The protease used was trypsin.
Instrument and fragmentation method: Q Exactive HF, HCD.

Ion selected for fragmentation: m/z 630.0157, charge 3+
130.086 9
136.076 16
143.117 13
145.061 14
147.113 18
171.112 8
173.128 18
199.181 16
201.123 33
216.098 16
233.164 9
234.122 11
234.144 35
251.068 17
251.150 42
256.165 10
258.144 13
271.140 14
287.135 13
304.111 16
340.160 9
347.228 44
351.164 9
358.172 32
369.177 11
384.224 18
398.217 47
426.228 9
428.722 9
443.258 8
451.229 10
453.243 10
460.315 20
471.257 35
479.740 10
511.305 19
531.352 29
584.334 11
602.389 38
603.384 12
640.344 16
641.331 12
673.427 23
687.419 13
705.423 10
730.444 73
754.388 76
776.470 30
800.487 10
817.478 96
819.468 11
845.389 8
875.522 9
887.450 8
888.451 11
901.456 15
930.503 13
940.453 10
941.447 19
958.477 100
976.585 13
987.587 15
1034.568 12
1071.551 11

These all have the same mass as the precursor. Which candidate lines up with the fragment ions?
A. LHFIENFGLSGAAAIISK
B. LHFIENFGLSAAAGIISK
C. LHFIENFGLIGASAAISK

(A)
b and y ions matched to peaks: 20 for A, 17 for B and 15 for C.

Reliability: 99%
Annotated peaks:
958.477  b8+
817.478  y9+
754.388  b6+
730.444  y8+
398.217  b3+
347.228  y3+
251.150  b2+
602.389  y6+
234.144  y2+
201.123  internal LS
531.352  y5+
673.427  y7+
460.315  y4+
511.305  b4+
941.447  b8-NH3+
147.113  y1+
173.128  internal LS-CO
640.344  b5+
216.098  internal SGA
987.587  y11+
901.456  b7+
271.140  internal GAAA
145.061  internal SG
258.144  internal GLS
143.117  internal GL-CO
287.135  internal SGAA
1071.551  b9+
940.453  b8-H2O+
451.229  b7++
479.740  b8++
256.165  internal AAI
130.086  y1-NH3+
171.112  internal GL